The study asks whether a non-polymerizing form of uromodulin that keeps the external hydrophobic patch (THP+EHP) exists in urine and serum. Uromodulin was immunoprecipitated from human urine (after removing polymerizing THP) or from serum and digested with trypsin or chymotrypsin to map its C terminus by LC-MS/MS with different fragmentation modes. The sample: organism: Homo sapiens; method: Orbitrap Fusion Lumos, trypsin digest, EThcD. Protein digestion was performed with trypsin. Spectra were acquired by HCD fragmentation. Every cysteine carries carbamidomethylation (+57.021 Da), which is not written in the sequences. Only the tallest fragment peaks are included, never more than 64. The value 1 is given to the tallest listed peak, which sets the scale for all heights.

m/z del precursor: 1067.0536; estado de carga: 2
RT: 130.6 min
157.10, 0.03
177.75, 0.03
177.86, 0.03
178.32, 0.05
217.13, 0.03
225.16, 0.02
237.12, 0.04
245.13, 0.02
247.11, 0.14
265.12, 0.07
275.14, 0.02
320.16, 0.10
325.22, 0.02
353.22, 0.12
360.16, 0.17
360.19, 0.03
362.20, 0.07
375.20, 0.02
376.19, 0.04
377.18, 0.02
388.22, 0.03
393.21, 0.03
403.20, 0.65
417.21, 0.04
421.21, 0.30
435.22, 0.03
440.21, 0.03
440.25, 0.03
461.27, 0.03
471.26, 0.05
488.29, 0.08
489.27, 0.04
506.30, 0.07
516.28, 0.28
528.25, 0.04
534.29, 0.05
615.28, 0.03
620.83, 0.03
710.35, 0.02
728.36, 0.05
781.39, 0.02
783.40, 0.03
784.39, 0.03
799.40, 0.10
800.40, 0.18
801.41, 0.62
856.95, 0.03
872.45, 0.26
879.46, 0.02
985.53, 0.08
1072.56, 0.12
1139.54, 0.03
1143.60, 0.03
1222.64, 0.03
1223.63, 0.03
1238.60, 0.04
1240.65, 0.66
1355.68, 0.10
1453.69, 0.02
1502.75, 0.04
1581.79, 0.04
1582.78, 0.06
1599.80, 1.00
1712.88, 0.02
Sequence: GVYTIPFDPASLAPNEVSQK
P(correct): 0.90
Modifications: none; Formula: C97H149N23O31; Calculated mass: 2132.0790 Da; Matched intensity: 85%; Backbone bonds with an ion: 14 of 19; Measured neutral mass: 2132.093 Da
Fragment ions: 362.20 is y3; 461.27 is y4; 801.41 is y7; 872.45 is y8; 985.53 is y9; 1072.56 is y10; 1143.60 is y11; 1240.65 is y12; 620.83 is y12(2+); 1355.68 is y13; 1502.75 is y14; 1599.80 is y15; 800.40 is y15(2+); 1712.88 is y16; 856.95 is y16(2+); 157.10 is b2; 320.16 is b3; 421.21 is b4; 534.29 is b5; 783.40 is y7-H2O; 784.39 is y7-NH3; 1222.64 is y12-H2O; 1223.63 is y12-NH3; 1581.79 is y15-H2O; 1582.78 is y15-NH3; 403.20 is b4-H2O; 516.28 is b5-H2O; 393.21 is a4; 506.30 is a5; 217.13 is PF-CO internal; 237.12 is YT-CO internal; 245.13 is PF internal; 247.11 is YT-H2O internal; 265.12 is YT internal; 360.16 is PFD internal; 440.21 is PNEV internal; 440.25 is PASLA internal; 528.25 is PFDPA internal; 615.28 is PFDPAS internal